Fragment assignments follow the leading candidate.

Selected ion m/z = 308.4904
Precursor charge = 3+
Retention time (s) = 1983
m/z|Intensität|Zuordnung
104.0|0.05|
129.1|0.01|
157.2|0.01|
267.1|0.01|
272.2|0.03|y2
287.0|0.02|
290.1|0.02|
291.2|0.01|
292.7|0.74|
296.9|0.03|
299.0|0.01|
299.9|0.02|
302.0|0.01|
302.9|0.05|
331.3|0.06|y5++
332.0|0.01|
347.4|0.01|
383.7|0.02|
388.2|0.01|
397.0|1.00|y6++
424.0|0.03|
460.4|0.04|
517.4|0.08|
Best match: MMNFKPR (confidence 0.80)

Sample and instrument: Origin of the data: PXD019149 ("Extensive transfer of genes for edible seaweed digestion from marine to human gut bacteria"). Species: Bacteroides thetaiotaomicron. Experimental condition: strain: 3731. The enzyme used for digestion was trypsin. The peptide ions were fragmented by CID; the mass spectrometer was LTQ Orbitrap Classic. Expect fragment mass errors of up to 0.5 m/z.